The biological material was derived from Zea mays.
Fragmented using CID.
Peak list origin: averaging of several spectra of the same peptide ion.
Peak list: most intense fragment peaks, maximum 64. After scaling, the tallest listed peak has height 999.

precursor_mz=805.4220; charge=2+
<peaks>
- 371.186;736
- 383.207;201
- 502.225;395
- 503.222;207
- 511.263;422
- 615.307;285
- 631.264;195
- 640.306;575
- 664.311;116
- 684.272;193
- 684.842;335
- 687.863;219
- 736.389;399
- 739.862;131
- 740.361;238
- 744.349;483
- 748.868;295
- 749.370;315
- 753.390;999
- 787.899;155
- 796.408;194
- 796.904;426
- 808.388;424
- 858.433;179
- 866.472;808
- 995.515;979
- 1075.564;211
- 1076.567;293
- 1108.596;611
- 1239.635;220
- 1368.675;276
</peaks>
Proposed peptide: IQEMLEILEQAHR, almost certain, 99%
Mods: none
Chemical formula: C69H116N20O22S
Explained intensity: 79%
Cleavages seen: 10 of 12
What each peak is: 371.186: b3, 383.207: y3, 502.225: b4, 503.222: b4 iso1, 511.263: y4, 615.307: b5, 640.306: y5, 684.842: y11++, 739.862: y12-H2O++, 740.361: y12-NH3++, 744.349: b6, 748.868: y12++, 749.370: y12++ iso1, 753.390: y6, 796.408: precursor-H2O++, 796.904: precursor-NH3++, 866.472: y7, 995.515: y8, 1108.596: y9, 1239.635: y10, 1368.675: y11